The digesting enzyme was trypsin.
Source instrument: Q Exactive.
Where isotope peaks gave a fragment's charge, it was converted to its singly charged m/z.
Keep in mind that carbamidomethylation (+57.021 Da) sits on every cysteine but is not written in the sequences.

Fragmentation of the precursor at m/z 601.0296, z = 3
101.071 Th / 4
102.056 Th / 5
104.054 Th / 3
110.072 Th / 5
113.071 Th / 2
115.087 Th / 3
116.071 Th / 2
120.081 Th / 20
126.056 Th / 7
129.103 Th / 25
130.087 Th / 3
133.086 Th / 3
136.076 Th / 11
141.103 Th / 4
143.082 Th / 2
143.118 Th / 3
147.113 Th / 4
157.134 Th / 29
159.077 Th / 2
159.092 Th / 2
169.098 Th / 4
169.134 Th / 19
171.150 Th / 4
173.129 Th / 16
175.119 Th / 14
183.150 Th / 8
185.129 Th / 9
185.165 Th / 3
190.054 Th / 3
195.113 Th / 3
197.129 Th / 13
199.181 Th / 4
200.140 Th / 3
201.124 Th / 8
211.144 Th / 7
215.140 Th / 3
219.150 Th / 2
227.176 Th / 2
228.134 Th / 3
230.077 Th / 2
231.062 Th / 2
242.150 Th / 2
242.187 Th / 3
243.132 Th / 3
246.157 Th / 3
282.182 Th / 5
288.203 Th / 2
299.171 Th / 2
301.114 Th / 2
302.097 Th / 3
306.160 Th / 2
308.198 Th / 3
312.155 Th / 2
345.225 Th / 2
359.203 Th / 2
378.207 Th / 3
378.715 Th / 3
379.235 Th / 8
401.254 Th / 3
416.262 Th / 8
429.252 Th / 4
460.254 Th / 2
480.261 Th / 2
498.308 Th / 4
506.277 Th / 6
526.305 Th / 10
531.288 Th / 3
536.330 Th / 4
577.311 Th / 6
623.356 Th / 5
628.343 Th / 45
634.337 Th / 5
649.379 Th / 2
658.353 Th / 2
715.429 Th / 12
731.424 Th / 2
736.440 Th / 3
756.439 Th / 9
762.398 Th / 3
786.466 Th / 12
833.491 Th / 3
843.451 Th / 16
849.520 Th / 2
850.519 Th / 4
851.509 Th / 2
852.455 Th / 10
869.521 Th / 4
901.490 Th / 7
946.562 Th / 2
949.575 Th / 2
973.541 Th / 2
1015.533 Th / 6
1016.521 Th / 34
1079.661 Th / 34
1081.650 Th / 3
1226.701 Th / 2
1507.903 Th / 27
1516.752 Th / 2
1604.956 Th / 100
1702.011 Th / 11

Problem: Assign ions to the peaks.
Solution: 175.119 (y_1), 359.203 (y_3), 460.254 (y_4), 531.288 (y_5), 628.343 (y_6), 756.439 (y_7), 869.521 (y_8), 1079.661 (y_10), 1507.903 (y_14), 1604.956 (y_15), 1702.011 (y_16), 851.509 (y_16(2+)), 197.129 (b_2), 306.160 (y_6-NH3(2+)), 169.134 (a_2), 141.103 (int(PA-CO)), 157.134 (int(LA-CO)), 169.098 (int(PA)), 183.150 (int(PL-CO)), 185.129 (int(LA)), 195.113 (int(PP)), 199.181 (int(II-CO)), 211.144 (int(PL)), 227.176 (int(II)), 242.187 (int(IK)), 282.182 (int(PLA)), 308.198 (int(PPL)), 379.235 (int(PPLA)), 429.252 (int(PLAF)), 526.305 (int(PPLAF)), 623.356 (int(PPPLAF)), 120.081 (Imm-F)

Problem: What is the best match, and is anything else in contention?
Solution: VPPPLAFPIIKPATPSR [firm]

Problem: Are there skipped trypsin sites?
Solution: There are none.

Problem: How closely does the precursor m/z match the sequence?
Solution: Using the theoretical m/z of 601.0293, one obtains an error of +0.4 ppm.